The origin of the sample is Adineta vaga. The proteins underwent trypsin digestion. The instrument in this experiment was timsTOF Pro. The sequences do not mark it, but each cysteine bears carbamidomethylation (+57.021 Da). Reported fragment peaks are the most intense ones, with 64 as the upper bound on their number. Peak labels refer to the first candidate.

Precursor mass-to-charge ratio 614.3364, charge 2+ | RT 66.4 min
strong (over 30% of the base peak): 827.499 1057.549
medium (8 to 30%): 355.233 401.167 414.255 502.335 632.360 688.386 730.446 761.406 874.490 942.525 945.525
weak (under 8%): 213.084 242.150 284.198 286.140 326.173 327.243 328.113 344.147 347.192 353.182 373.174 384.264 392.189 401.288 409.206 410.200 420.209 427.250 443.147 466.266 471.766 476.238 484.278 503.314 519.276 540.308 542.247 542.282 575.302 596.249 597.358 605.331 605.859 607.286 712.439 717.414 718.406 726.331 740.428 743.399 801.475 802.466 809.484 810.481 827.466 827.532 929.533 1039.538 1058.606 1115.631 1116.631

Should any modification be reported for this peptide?
No modifications to list.

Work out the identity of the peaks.
b3 286.140
PDL internal 326.173
DDP internal 328.113
LDD internal 344.147
a4 373.174
y3-NH3 384.264
b4 401.167
y3 401.288
y7 2+ 414.255
y8 2+ 471.766
y4 502.335
prec-H2O 2+ 605.331
y6-H2O 712.439
b7 726.331
y6 730.446
y7-H2O 809.484
y7 827.499
y8 942.525
y9-H2O 1039.538
y9 1057.549

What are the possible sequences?
#1 GLDDPDLTLLR | 99%

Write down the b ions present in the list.
b3, b4 and b7.

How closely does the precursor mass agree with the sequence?
Calculated m/z: 614.3326; error: +6.2 ppm.

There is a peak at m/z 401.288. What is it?
The m/z 401.288 peak is y3, meaning the last 3 residues (LLR), charge 1+.

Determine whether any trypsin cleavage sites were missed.
No, none.